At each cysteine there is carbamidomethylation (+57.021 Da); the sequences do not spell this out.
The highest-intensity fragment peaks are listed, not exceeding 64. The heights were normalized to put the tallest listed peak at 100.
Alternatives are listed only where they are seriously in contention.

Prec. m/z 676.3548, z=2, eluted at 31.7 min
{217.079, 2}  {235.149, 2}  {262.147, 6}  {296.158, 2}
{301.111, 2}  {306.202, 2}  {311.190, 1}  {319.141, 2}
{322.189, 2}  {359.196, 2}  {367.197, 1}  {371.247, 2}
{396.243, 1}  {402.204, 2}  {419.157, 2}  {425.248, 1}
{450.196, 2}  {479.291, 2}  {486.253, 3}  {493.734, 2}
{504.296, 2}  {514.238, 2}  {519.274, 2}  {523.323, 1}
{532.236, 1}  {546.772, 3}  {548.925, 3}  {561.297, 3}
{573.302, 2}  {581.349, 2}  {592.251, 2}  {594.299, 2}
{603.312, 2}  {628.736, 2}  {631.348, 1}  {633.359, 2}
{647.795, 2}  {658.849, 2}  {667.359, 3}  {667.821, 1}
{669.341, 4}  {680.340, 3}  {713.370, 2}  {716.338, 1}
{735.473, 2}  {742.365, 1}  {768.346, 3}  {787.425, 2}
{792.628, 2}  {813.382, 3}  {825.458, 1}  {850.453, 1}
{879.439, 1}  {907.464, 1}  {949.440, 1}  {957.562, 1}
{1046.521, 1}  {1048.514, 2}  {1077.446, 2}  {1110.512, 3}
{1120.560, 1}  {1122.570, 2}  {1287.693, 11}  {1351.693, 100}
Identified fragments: 519.274 [y5]; 1110.512 [y10]; 573.302 [b5]; 402.204 [y4-H2O]; 1046.521 [y10-CH4SO]; 425.248 [b4-NH3]; 594.299 [b11-H2O(2+)]; 667.359 [parent-H2O(2+)]; 1351.693 [parent]
Interpretation: KLEAMM[Oxidation]LVADSK
Confidence: moderate
Other candidates: KLEAM[Oxidation]MLVADSK - very low
Same sequence; the site is what is uncertain.
Protein: ATP-dependent protease subunit HslV (hslV, Q57AH8)
Species: Brucella abortus
Precursor neutral mass: 1350.695 Da

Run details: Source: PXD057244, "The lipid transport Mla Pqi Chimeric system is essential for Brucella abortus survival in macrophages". Sample: Brucella abortus. The sample: material: cell lysate; extract: Strep-tag affinity pull-down of MpcA (MagStrep XT beads). The protease used was trypsin. The peptides were measured on timsTOF Pro.